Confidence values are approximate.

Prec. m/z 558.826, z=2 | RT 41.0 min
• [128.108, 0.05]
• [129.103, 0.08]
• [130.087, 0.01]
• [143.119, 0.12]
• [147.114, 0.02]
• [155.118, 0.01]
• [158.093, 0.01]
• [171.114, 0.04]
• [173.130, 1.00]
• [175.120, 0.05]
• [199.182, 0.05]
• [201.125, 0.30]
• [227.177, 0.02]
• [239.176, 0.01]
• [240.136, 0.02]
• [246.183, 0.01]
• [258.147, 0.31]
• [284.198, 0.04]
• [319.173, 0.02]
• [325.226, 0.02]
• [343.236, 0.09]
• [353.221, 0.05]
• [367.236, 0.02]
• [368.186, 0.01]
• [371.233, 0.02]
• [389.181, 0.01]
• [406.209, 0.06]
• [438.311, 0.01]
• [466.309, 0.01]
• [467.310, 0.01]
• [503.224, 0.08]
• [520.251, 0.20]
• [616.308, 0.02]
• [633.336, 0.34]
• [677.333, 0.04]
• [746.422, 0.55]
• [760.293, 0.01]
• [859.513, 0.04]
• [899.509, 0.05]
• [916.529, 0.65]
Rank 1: TVGILINSGSR, probability 0.99
Modified residues: none; Formula: C47H85N15O16; Theoretical neutral mass: 1115.6299 Da; Intensity explained: 93%; Bonds covered: 8 of 10; Organism: Homo sapiens; Neutral mass: 1115.637 Da; Order not fixed by the main ion series: T1-V2, G9-S10
Ion assignments:
mz,ion
175.120,y1
319.173,y3
406.209,y4
520.251,y5
633.336,y6
746.422,y7
859.513,y8
916.529,y9
201.125,b2
258.147,b3
371.233,b4
158.093,y1-17
389.181,y4-17
503.224,y5-17
616.308,y6-17
899.509,y9-17
240.136,b3-18
353.221,b4-18
466.309,b5-18
173.130,a2
343.236,a4
143.119,internal GI-28
171.114,internal GI
199.182,internal IL-28
227.177,internal IL
284.198,internal GIL

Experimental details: The origin of the sample is Homo sapiens. The data were collected using HCD fragmentation.